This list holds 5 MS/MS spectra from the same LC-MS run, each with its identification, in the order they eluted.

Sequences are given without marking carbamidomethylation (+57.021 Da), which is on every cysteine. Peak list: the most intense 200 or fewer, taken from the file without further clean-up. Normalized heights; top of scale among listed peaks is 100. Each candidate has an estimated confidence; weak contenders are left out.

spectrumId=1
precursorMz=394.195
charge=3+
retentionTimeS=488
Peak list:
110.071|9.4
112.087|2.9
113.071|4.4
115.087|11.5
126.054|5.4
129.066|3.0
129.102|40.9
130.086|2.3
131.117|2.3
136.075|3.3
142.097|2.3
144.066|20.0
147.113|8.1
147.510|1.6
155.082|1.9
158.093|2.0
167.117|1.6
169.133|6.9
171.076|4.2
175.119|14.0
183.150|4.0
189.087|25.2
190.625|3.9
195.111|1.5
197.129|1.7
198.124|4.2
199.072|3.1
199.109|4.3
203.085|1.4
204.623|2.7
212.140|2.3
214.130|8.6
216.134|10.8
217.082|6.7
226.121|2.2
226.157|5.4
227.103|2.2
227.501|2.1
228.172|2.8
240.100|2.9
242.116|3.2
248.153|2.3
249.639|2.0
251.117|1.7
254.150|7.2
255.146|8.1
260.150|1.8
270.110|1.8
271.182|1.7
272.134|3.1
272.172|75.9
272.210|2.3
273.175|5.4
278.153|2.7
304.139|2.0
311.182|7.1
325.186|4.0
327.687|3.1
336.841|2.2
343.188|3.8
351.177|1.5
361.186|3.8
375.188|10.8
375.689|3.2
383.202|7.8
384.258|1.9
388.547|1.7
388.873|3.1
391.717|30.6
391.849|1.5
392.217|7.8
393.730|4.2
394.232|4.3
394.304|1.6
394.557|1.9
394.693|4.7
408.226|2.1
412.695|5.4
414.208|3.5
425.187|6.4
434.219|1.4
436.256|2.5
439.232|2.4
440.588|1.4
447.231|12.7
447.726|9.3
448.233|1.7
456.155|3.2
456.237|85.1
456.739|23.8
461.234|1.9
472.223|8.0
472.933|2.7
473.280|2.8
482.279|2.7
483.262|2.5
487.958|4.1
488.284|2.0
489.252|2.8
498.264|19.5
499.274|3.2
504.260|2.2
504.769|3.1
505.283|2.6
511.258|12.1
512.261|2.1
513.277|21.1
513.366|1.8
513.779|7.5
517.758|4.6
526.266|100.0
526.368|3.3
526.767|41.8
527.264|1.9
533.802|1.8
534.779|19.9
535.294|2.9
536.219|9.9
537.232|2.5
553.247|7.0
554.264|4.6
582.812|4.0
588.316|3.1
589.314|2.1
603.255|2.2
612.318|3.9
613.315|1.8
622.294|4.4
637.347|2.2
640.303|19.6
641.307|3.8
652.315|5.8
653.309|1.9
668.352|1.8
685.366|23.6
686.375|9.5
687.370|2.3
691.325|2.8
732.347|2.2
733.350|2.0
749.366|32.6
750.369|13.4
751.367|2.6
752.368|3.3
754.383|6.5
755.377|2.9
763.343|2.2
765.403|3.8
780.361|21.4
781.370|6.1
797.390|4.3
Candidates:
* DTSKPVQM(+15.99)MK - 0.85
* DTSKPVQMM(+15.99)K - 0.05
The fragments leave the site open.
Bond coverage: 8 of 9
Peak identities for the leading candidate: y1 +K 147.113 | y2 +M 278.153 | y3 +M(+15.99) 425.187 | y4 +Q 553.247 | y5 +V 652.315 | y6 +P 749.366 | y6(2+) 375.188 | y7(2+) +K 439.232 | b2 +DT 217.082 | y1-H2O 129.102 | y1-NH3 130.086 | y4-CH4SO 489.252 | y4-NH3 536.219 | y5-CH4SO 588.316 | y6-CH4SO 685.366 | y6-NH3 732.347 | y6-CH4SO(2+) 343.188 | b2-H2O 199.072 | a2 189.087 | y6(2+)+i 375.689 | y5-CH4SO+i 589.314 | y6-CH4SO+i 686.375 | y6-NH3+i 733.350 | y6+i 750.369 | y6+2i 751.367

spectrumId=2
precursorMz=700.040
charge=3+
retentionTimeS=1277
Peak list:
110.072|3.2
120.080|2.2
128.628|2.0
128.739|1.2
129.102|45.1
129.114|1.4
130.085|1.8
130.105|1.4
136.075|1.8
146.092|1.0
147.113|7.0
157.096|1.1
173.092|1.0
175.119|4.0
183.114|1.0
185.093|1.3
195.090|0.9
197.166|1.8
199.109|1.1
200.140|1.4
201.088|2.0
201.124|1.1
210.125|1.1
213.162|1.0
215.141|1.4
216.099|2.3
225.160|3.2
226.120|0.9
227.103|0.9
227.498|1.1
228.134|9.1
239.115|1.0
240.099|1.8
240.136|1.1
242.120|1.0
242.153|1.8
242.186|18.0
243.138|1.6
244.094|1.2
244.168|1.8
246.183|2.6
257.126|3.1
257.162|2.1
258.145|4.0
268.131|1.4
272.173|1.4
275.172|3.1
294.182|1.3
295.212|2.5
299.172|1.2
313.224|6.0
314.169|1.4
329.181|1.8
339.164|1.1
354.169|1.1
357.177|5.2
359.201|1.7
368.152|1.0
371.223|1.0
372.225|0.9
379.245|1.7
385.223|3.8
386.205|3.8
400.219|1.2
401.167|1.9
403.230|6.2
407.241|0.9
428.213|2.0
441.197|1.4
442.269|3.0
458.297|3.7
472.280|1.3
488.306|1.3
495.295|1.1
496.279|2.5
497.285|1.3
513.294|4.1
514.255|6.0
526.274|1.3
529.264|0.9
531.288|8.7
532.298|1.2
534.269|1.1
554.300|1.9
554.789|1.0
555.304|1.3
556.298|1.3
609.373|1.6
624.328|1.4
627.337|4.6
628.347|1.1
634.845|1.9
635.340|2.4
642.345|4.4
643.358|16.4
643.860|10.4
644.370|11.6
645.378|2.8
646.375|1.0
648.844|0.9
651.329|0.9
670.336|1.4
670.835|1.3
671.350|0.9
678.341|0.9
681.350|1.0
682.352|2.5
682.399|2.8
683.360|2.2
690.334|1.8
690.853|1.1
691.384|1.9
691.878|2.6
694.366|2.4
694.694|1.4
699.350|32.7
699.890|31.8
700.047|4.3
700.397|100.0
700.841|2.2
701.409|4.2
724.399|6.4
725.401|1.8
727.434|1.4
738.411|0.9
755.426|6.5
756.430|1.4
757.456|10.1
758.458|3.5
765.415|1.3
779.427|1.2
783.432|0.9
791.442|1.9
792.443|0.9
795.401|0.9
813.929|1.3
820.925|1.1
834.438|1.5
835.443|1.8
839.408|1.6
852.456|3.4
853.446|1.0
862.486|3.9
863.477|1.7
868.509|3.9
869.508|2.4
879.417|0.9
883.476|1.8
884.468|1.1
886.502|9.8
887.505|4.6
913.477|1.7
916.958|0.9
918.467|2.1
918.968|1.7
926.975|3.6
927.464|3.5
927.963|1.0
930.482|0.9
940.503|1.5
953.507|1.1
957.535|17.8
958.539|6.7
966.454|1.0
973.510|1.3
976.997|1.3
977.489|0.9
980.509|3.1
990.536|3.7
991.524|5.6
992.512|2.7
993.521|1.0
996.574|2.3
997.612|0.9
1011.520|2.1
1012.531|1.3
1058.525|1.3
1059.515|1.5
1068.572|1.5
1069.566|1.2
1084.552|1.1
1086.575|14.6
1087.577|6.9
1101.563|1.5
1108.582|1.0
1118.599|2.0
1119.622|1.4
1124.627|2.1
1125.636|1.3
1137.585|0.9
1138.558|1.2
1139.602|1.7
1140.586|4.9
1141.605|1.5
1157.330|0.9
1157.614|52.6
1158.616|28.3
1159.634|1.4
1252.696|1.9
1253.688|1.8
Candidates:
* RPLEIDQQQQAYRPEVK - 0.90
Bond coverage: 10 of 16
Peak identities: y1 +K 147.113 | y2 +V 246.183 | y4 +PE 472.280 | y6 +YR 791.442 | y7 +A 862.486 | y8 +Q 990.536 | y9 +Q 1118.599 | b5 609.373 | b6 +D 724.399 | b7 +Q 852.456 | b8 +Q 980.509 | b9 +Q 1108.582 | b9(2+) 554.789 | b13(2+) 813.929 | b15(2+) +PE 926.975 | y1-H2O 129.102 | y1-NH3 130.085 | y8-NH3 973.510 | y9-NH3 1101.563 | b3-H2O(2+) 175.119 | b4-NH3(2+) 240.136 | b7-H2O 834.438 | b7-NH3 835.443 | b14-H2O(2+) 853.446 | b15-NH3(2+) 918.467 | a1 129.114 | precursor-NH3(3+) 694.366 | imm. Y 136.075 | y1-H2O+i 130.105 | precursor-NH3(3+)+i 694.694 | b6+i 725.401 | y6+i 792.443 | b15-NH3(2+)+i 918.968
Probably mixed in: LKAEAELLQQQK (2+, m/z 699.90): b2 242.186 | y2 275.172 | b3 313.224 | y3 403.230 | b4 442.269 | y4 531.288 | b6 642.345 | y5 644.370 | b7 755.426 | y6 757.456 | b8 868.509 | y7 886.502 | y8 957.535 | b9 996.574 | y9 1086.575 | b10 1124.627 | y10 1157.614 | b11 1252.696

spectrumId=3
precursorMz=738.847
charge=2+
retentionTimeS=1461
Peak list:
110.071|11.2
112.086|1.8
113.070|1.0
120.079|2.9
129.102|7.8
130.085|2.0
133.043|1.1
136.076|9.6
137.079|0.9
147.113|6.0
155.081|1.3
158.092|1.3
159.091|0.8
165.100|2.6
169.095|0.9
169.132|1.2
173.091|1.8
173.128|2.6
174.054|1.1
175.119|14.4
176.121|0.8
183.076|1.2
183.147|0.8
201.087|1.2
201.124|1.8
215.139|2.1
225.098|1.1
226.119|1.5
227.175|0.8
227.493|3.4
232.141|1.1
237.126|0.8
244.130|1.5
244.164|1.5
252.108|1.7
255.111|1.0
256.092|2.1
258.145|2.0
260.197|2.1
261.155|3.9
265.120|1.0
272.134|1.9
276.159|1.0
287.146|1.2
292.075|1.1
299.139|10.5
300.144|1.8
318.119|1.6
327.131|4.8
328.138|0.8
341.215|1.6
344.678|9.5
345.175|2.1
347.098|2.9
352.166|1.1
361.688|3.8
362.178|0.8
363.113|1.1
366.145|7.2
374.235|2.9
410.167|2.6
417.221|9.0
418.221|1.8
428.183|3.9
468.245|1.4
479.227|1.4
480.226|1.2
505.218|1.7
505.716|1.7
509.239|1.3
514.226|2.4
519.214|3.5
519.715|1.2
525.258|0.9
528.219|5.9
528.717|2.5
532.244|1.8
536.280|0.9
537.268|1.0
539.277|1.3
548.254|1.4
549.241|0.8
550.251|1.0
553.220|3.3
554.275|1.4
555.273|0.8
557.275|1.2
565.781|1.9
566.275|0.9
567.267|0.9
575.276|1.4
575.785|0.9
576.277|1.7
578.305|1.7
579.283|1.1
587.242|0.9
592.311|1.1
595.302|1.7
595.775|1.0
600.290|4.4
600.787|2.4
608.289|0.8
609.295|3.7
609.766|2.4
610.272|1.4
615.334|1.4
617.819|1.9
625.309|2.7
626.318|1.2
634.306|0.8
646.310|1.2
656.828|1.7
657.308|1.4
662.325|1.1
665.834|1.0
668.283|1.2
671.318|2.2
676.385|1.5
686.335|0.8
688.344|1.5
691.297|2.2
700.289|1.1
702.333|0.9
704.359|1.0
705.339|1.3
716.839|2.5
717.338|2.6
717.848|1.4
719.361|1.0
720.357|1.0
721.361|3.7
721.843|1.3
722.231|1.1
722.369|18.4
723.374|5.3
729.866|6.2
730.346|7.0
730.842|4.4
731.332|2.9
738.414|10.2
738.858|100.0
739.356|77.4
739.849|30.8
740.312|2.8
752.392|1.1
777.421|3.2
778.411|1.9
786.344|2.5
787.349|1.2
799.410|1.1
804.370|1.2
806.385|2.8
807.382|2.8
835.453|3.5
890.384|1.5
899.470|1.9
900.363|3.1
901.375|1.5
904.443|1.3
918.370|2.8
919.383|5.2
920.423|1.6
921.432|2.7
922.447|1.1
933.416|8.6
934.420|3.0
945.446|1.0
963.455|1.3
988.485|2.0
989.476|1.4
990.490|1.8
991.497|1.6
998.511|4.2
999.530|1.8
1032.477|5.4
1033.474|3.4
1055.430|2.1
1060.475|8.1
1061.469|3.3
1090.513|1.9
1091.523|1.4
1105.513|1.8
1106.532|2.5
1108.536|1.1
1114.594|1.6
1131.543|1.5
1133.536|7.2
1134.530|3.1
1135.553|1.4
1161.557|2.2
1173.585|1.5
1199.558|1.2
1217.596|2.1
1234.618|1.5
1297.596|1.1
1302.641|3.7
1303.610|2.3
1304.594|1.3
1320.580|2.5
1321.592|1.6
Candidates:
* YYTVFDRDQNR - 0.99
Bond coverage: 7 of 10
Peak identities: y1 +R 175.119 | y3 +QN 417.221 | y4 +D 532.244 | y5 +R 688.344 | y5(2+) 344.678 | y8(2+) +VFD 525.258 | y9(2+) +T 575.785 | y10(2+) +Y 657.308 | b2 +YY 327.131 | b3 +T 428.183 | b7 945.446 | b8 +D 1060.475 | y1-NH3 158.092 | y2-NH3 272.134 | y5-NH3 671.318 | y6-NH3 786.344 | y7-NH3 933.416 | y8-NH3 1032.477 | y9-NH3 1133.536 | y9-NH3(2+) 567.267 | b3-H2O 410.167 | b4-H2O 509.239 | a2 299.139 | imm. R-NH3 112.086 | imm. F 120.079 | imm. Y 136.076 | imm. Y+i 137.079 | y1+i 176.121 | a2+i 300.144 | y3+i 418.221 | y6-NH3+i 787.349 | y7-NH3+i 934.420 | y8-NH3+i 1033.474 | b8+i 1061.469 | y9-NH3+i 1134.530

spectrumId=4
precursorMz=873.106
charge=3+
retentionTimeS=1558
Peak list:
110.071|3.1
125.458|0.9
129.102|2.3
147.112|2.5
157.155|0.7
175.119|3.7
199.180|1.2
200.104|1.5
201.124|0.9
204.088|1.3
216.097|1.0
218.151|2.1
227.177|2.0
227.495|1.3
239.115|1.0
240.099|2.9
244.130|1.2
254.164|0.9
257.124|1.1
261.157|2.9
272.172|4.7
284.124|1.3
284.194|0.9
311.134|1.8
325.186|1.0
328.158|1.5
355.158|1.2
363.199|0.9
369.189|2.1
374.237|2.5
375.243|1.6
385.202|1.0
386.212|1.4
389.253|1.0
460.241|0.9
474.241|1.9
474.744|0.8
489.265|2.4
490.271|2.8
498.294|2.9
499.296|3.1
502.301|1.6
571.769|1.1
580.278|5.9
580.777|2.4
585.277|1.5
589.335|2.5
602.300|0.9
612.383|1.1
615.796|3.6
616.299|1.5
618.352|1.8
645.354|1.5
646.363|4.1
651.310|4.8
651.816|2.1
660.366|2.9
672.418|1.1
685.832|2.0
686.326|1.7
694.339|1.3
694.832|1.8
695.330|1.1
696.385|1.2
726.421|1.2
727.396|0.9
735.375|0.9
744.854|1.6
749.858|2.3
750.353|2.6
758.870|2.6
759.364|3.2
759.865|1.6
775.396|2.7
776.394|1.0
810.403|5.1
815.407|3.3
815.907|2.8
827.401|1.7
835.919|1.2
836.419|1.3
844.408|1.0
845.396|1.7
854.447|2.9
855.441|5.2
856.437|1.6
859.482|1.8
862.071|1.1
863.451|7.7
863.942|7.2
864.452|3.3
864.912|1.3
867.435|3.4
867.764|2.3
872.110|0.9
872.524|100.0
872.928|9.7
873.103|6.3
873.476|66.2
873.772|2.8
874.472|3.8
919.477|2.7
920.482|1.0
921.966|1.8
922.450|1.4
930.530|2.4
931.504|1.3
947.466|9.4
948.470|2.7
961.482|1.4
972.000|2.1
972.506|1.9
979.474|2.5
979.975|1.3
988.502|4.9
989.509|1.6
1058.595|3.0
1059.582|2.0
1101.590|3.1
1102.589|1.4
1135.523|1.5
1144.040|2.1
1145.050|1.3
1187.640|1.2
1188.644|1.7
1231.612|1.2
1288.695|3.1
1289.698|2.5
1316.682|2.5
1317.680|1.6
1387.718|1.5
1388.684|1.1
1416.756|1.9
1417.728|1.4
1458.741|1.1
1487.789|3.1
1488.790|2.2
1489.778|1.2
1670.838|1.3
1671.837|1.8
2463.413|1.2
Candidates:
* RPDVVENHPDAASQLNVDASGNLAK - 0.98
Bond coverage: 18 of 24
Peak identities: y1 +K 147.112 | y2 +A 218.151 | y5 +GNL 502.301 | y6 +S 589.335 | y7 +A 660.366 | y8 +D 775.396 | y10 +NV 988.502 | y11 +L 1101.590 | y13 +SQ 1316.682 | y14 +A 1387.718 | y15 +A 1458.741 | y17 +PD 1670.838 | y17(2+) 835.919 | y19(2+) +NH 961.482 | b2 +RP 254.164 | b3 +D 369.189 | b7 810.403 | b8 +H 947.466 | b8(2+) 474.241 | b10(2+) +PD 580.278 | b11(2+) +A 615.796 | b12(2+) +A 651.310 | b13 +S 1388.684 | b13(2+) 694.832 | b14(2+) +Q 758.870 | b15(2+) +L 815.407 | b17(2+) +NV 921.966 | b18(2+) +D 979.474 | b22(2+) 1144.040 | y1-H2O 129.102 | y2-NH3 201.124 | y17-NH3(2+) 827.401 | b10-NH3(2+) 571.769 | b13-H2O(2+) 685.832 | b14-H2O(2+) 749.858 | b14-NH3(2+) 750.353 | b22-NH3(2+) 1135.523 | a8 919.477 | precursor-NH3(3+) 867.435 | precursor(3+) 873.103 | int. SQ 216.097 | int. PDA 284.124 | imm. H 110.071 | b8(2+)+i 474.744 | b10(2+)+i 580.777 | b11(2+)+i 616.299 | b12(2+)+i 651.816 | b13(2+)+i 695.330 | y8+i 776.394 | b15(2+)+i 815.907 | y17(2+)+i 836.419 | precursor-NH3(3+)+i 867.764 | a8+i 920.482 | b8+i 948.470 | b18(2+)+i 979.975 | y10+i 989.509 | y11+i 1102.589 | y13+i 1317.680 | y17+i 1671.837
Probably mixed in: QQAQTEQAQLTQTLR (2+, m/z 872.45): y1 175.119 | b2 257.124 | y3 389.253 | y9 1058.595 | y10 1187.640 | y11 1288.695 | y13 1487.789

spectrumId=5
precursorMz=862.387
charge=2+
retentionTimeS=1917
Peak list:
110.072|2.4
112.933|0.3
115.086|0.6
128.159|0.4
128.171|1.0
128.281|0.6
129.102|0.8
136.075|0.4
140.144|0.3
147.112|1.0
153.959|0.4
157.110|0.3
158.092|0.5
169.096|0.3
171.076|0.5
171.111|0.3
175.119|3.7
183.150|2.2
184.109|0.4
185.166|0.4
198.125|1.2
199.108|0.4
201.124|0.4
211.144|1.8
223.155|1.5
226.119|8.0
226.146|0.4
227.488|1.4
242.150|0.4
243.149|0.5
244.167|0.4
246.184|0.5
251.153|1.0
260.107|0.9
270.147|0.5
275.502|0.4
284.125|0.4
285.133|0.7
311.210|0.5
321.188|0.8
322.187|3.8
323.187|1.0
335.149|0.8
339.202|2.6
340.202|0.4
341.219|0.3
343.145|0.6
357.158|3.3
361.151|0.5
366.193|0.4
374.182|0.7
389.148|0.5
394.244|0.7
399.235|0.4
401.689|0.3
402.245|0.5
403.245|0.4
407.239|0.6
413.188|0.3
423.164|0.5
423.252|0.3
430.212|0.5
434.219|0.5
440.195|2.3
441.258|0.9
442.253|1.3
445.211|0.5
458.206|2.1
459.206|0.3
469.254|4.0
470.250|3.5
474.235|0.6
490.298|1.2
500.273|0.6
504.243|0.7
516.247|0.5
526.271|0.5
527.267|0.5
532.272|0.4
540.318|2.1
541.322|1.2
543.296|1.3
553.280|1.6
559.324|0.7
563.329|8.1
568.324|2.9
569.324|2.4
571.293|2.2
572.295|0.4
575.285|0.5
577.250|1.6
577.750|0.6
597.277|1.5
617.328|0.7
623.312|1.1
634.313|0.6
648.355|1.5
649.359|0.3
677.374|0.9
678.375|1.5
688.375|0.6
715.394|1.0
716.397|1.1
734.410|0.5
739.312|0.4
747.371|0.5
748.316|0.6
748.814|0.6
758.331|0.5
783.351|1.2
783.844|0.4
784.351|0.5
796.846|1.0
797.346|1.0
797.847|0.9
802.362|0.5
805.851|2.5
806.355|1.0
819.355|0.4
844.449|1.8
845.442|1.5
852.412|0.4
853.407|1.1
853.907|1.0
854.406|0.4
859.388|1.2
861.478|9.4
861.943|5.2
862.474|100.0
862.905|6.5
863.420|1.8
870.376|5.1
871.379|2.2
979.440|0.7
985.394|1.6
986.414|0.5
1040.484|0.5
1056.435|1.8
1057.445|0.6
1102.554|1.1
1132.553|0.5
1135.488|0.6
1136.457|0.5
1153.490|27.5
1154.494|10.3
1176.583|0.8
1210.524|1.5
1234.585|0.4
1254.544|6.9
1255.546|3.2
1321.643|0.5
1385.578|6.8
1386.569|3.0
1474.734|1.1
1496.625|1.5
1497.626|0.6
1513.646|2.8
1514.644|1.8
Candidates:
* LPQMTPADSGEYVCR - 0.99
Bond coverage: 13 of 14
Peak identities: y1 +R 175.119 | y2 +C 335.149 | y3 +V 434.219 | y4 +Y 597.277 | y6 +GE 783.351 | y7 +S 870.376 | y8 +D 985.394 | y9 +A 1056.435 | y10 +P 1153.490 | y10(2+) 577.250 | y11 +T 1254.544 | y12 +M 1385.578 | y13 +Q 1513.646 | y14(2+) +P 805.851 | b2 +LP 211.144 | b3 +Q 339.202 | b4 +M 470.250 | b5 +T 571.293 | y1-H2O 157.110 | y1-NH3 158.092 | y10-H2O 1135.488 | y10-NH3 1136.457 | y13-NH3 1496.625 | y13-H2O(2+) 748.316 | y13-NH3(2+) 748.814 | y14-H2O(2+) 796.846 | b3-H2O 321.188 | b5-H2O 553.280 | a2 183.150 | a3 311.210 | a5 543.296 | int. PA 169.096 | int. TP-CO 171.111 | int. PQ-CO 198.125 | int. TP 199.108 | int. PQ 226.119 | int. QM 260.107 | int. TPA 270.147 | int. PAD 284.125 | int. QMT-H2O 343.145 | int. PQM 357.158 | int. QMT 361.151 | int. PQMT 458.206 | imm. Y 136.075 | b3+i 340.202 | int. PQMT+i 459.206 | b5+i 572.295 | y10(2+)+i 577.750 | y6+i 784.351 | y14-H2O(2+)+i 797.346 | y14-H2O(2+)+2i 797.847 | y14(2+)+i 806.355 | y7+i 871.379 | y9+i 1057.445 | y10+i 1154.494 | y11+i 1255.546 | y13-NH3+i 1497.626 | y13+i 1514.644

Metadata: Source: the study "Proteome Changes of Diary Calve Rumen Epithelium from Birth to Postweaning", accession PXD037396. Species: Bos taurus. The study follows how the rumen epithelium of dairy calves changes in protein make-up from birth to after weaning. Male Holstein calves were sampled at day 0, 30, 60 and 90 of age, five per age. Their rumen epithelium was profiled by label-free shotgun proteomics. Rumen epithelium ground in liquid nitrogen, lysed in urea buffer, reduced, alkylated, acetone precipitated, trypsin digested and C18 desalted. Label-free nanoLC-MS/MS on a C18 column with a Q Exactive HF, data-dependent top-40 HCD. Recorded for this sample: strain: Holstein; material: rumen epithelium. The protease here was trypsin. MS/MS on Q Exactive HF, fragmentation by HCD.